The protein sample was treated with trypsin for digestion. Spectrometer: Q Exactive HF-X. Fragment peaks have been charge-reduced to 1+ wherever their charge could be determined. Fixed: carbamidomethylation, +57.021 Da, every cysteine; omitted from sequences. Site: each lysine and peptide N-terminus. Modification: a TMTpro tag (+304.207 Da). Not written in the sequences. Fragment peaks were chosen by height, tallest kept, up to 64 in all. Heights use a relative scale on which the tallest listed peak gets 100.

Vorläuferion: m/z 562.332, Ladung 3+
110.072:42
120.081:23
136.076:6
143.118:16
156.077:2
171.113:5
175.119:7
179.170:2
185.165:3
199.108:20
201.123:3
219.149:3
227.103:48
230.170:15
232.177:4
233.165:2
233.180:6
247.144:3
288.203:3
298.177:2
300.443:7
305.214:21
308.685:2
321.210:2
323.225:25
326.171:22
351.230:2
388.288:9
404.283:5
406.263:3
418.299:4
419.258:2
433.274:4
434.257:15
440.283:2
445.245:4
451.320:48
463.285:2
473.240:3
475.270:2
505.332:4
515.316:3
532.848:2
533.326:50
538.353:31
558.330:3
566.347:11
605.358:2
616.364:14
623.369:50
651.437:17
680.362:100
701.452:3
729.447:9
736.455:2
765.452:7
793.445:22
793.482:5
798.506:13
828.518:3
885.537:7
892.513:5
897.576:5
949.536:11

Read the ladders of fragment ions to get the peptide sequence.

The precursor, m/z 562.332 with charge state 3+, has neutral mass 1683.974 Da.

The y-ion series, read from the C-terminus, with a start of 19.018 (water plus a proton):
y1 451.320: +432.302 = K(+304.21)
y2 566.347: +115.027 = D
y3 623.369: +57.022 = G
y4 736.455: +113.086 = L/I
y5 793.482: +57.027 = G
The whole peptide (MH+) lies 891.50 above the last y ion, matching a gap, not read here

Stepping through the b ions from the N-terminus, beginning from a proton (1.007):
b1 434.257: +433.250 = E with the terminal +304.21
b2 533.326: +99.069 = V
b3 680.362: +147.036 = M(+15.99)
b4 793.445: +113.083 = L/I
b5 892.513: +99.068 = V
b6 949.536: +57.023 = G

This spectrum was matched to EVM(+15.99)LVGIGDK, which has a computed mass of 1683.973 Da. The ladders do not distinguish L from I.

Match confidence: 0.99
Marked peaks: 680.362 (b3) | 533.326 (b2) | 623.369 (y3) | 451.320 (y1) | 793.445 (b4) | 305.214 (tag ion) | 143.118 (int GI-28) | 434.257 (b1) | 616.364 (b3-64) | 566.347 (y2) | 949.536 (b6) | 729.447 (b4-64) | 765.452 (a4) | 885.537 (b6-64) | 793.482 (y5) | 171.113 (int GI) | 892.513 (b5) | 505.332 (a2) | 515.316 (b2-18) | 828.518 (b5-64) | 406.263 (a1) | 605.358 (y3-18) | 736.455 (y4)